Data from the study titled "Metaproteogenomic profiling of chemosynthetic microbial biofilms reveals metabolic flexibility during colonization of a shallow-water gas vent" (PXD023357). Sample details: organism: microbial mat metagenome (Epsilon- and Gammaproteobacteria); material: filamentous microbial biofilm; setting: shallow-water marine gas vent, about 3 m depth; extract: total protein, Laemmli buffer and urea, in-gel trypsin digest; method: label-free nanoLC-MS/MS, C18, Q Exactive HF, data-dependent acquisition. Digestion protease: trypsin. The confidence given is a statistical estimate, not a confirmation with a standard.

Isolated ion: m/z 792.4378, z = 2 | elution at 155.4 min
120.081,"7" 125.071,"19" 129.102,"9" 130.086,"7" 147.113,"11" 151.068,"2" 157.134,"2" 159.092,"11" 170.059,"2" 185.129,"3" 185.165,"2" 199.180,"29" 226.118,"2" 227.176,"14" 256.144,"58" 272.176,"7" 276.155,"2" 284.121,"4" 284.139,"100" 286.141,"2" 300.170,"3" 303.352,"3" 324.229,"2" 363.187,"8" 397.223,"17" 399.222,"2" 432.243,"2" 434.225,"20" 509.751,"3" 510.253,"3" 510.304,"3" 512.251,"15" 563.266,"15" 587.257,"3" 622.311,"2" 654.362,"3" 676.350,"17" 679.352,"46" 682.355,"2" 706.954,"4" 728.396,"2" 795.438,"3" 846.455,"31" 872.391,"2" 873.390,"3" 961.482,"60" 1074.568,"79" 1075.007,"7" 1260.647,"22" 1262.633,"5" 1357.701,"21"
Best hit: LLPWIDGLLEASEK, probability 0.99
Elemental formula: C74H118N16O22
Theoretical neutral mass: 1582.8607 Da
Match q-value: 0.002
Precursor neutral mass: 1582.861 Da
Residues the ladder does not order: none
What each peak is:
120.081,"7"[?] 125.071,"19"[?] 129.102,"9"[y1-H2O] 130.086,"7"[y1-NH3] 147.113,"11"[y1] 151.068,"2"[?] 157.134,"2"[?] 159.092,"11"[imm W] 170.059,"2"[?] 185.129,"3"[?] 185.165,"2"[?] 199.180,"29"[a2] 226.118,"2"[?] 227.176,"14"[b2] 256.144,"58"[internal PW-CO] 272.176,"7"[internal WI-CO] 276.155,"2"[y2] 284.121,"4"[?] 284.139,"100"[internal PW] 286.141,"2"[internal IDG] 300.170,"3"[internal WI] 303.352,"3"[?] 324.229,"2"[b3] 363.187,"8"[y3] 397.223,"17"[internal LPW] 399.222,"2"[internal IDGL] 432.243,"2"[?] 434.225,"20"[y4] 509.751,"3"[?] 510.253,"3"[?] 510.304,"3"[b4] 512.251,"15"[internal PWID] 563.266,"15"[y5] 587.257,"3"[?] 622.311,"2"[y11-NH3 2+] 654.362,"3"[?] 676.350,"17"[y6] 679.352,"46"[y12 2+] 682.355,"2"[internal PWIDGL] 706.954,"4"[?] 728.396,"2"[?] 795.438,"3"[b7] 846.455,"31"[y8] 872.391,"2"[?] 873.390,"3"[?] 961.482,"60"[y9] 1074.568,"79"[y10] 1075.007,"7"[?] 1260.647,"22"[y11] 1262.633,"5"[?] 1357.701,"21"[y12]